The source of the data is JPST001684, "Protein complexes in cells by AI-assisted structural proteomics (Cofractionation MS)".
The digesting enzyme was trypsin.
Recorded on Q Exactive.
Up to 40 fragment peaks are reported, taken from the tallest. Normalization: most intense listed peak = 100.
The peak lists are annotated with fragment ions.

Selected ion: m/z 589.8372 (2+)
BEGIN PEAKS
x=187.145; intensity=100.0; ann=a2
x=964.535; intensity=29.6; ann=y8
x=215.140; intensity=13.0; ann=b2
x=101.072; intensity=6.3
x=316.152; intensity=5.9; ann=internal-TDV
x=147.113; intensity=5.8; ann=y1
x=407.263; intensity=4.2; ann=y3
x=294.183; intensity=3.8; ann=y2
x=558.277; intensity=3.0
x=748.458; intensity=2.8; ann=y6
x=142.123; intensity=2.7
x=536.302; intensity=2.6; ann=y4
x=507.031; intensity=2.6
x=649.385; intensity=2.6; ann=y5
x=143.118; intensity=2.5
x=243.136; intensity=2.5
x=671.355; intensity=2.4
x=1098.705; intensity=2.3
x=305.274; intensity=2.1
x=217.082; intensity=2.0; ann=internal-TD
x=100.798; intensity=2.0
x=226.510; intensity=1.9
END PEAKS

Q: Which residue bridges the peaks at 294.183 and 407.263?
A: The match is leucine or isoleucine (L/I): gap 113.080, residue mass 113.084.

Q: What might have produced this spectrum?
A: TITDVIELFK 0.99

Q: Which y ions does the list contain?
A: y1, y2, y3, y4, y5, y6 and y8.

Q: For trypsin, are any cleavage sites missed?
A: Zero missed sites.